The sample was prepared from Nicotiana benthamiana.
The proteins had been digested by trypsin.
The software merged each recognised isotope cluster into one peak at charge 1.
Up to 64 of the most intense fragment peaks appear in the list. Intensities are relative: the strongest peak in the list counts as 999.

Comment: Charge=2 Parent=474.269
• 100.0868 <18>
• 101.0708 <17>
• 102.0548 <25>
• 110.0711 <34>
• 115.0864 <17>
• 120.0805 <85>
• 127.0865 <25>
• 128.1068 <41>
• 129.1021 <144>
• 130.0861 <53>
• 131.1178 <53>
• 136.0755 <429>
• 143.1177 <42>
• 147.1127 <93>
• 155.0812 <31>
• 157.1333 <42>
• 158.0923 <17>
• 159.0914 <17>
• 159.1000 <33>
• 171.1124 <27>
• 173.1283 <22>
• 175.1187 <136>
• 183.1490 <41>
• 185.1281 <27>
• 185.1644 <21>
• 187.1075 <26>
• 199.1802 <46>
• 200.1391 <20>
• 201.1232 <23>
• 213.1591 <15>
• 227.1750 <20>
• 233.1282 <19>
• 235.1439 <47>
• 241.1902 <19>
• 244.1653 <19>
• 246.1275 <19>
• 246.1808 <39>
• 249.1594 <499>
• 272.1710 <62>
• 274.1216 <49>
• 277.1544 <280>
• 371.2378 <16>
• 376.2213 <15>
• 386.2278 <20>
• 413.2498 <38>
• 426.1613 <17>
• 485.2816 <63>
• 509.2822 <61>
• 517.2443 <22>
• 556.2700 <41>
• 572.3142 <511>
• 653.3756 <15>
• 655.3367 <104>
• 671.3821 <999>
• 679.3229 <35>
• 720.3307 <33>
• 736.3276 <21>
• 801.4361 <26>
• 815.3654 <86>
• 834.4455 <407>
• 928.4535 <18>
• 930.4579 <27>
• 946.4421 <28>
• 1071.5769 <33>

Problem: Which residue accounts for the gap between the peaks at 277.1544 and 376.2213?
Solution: Observed 99.0669, residue mass 99.0684, matched to valine (V).

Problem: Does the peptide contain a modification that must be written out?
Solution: No modification to report.

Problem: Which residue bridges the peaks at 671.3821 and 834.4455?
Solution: The residue mass of tyrosine (Y) is 163.0633, which matches the gap of 163.0634.

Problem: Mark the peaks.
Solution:
175.12  y1+ +R
272.17  y2+ +P
371.24  y3+ +V
485.28  y4+ +N
572.31  y5+ +S
671.38  y6+ +V
834.45  y7+ +Y
277.15  b2+ +IY
376.22  b3+ +V
158.09  y1-NH3+
653.38  y6-H2O+
249.16  a2+
187.11  int(VS)
136.08  imm Y

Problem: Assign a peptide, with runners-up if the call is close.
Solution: IYVSNVPR
P(correct): 99%

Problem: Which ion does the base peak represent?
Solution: The signal at m/z 671.3821 corresponds to y6+, namely the last 6 residues (VSNVPR), charge 1+.

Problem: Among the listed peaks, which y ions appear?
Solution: y1, y2, y3, y4, y5, y6 and y7.